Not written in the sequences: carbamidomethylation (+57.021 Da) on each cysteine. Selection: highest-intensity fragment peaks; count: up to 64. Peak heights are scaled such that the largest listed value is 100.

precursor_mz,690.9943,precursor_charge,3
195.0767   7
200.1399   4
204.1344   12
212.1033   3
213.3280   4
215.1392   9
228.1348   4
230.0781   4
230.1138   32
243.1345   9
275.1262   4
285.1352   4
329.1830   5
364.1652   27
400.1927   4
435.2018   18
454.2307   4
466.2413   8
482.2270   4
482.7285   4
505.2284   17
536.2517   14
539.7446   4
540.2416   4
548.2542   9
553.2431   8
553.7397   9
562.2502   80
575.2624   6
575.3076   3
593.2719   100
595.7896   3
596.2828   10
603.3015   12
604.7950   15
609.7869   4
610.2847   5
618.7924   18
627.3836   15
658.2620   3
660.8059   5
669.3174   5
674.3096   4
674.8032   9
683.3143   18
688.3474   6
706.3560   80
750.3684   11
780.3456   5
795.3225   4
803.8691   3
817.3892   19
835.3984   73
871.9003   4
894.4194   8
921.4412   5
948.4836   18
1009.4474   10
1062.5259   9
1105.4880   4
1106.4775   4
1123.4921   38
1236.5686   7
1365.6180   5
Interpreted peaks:
- 204.1344: y2 +GK
- 364.1652: y3 +C
- 435.2018: y4 +A
- 536.2517: y5 +T
- 593.2719: y6 +G
- 706.3560: y7 +L
- 835.3984: y8 +E
- 948.4836: y9 +I
- 1062.5259: y10 +N
- 871.9003: y16++
- 921.4412: y17++ +V
- 230.1138: b2 +TQ
- 329.1830: b3 +V
- 466.2413: b4 +H
- 603.3015: b5 +H
- 750.3684: b6 +F
- 894.4194: b8 +SG
- 1009.4474: b9 +N(deam)
- 505.2284: b9++
- 1123.4921: b10 +N
- 562.2502: b10++
- 1236.5686: b11 +I
- 618.7924: b11++
- 1365.6180: b12 +E
- 683.3143: b12++
- 575.2624: y6-H2O
- 688.3474: y7-H2O
- 817.3892: y8-H2O
- 212.1033: b2-H2O
- 1105.4880: b10-H2O
- 553.2431: b10-H2O++
- 553.7397: b10-NH3++
- 609.7869: b11-H2O++
- 610.2847: b11-NH3++
- 674.3096: b12-H2O++
- 674.8032: b12-NH3++
- 575.3076: a5
- 200.1399: internal-QV-CO
- 215.1392: internal-IE-CO
- 228.1348: internal-QV
- 230.0781: internal-N(deam)N
- 243.1345: internal-IE
- 275.1262: internal-HH
- 285.1352: internal-HF
Sequences that fit:
- TQVHHFSGN(deam)NIELGTACGK 0.98
Chemical formula: C87H135N27O30S
Calculated mass: 2069.9589 Da
Precursor error: +1.1 ppm
Cleavages seen: 15 of 18
Order taken from the database: T1-Q2, S7-G8, G18-K19

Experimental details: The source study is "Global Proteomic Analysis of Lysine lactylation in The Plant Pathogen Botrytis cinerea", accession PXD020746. The peptides result from digestion with trypsin. Instrument: Q Exactive HF, HCD.